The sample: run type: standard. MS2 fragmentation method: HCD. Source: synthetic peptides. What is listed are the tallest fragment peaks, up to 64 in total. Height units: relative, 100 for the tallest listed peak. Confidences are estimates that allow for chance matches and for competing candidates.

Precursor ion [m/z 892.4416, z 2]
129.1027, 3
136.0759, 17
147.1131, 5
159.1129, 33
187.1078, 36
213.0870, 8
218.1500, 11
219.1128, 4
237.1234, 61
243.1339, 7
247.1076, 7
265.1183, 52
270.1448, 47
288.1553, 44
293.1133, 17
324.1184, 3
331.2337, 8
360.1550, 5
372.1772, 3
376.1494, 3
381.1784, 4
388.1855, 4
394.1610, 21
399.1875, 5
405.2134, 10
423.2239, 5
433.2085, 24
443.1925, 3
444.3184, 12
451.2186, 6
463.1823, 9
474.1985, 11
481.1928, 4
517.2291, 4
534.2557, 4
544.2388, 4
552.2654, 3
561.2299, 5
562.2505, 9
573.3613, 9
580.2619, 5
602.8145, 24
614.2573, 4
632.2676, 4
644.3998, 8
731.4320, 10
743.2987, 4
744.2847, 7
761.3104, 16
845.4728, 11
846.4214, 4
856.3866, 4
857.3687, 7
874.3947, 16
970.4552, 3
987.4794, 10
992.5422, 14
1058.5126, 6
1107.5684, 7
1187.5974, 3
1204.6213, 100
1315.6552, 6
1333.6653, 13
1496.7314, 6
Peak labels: 129.1027 is y1-H2O, 136.0759 is imm(Y), 147.1131 is y1, 159.1129 is a2, 187.1078 is b2, 213.0870 is int PD, 218.1500 is y2, 237.1234 is int TY-CO, 243.1339 is int EL, 247.1076 is int TY-H2O, 265.1183 is int TY, 270.1448 is b3-H2O, 288.1553 is b3, 293.1133 is int YE, 331.2337 is y3, 360.1550 is int PDF, 376.1494 is int TYE-H2O, 394.1610 is int TYE, 423.2239 is a4, 433.2085 is b4-H2O, 444.3184 is y4, 451.2186 is b4, 474.1985 is int PDFN, 552.2654 is a5, 561.2299 is int PDFNS, 562.2505 is b5-H2O, 573.3613 is y5, 580.2619 is b5, 602.8145 is y11^2, 632.2676 is int PDFNSA, 644.3998 is y6, 731.4320 is y7, 845.4728 is y8, 992.5422 is y9, 1107.5684 is y10, 1187.5974 is y11-NH3, 1204.6213 is y11, 1315.6552 is y12-H2O, 1333.6653 is y12, 1496.7314 is y13
Best match: SVTYEPDFNSAELLAK [firm, 99%]
Elemental formula: C80H122N18O28; Error: +0.6 ppm; Share of listed intensity explained: 83%; Precursor neutral mass: 1782.869 Da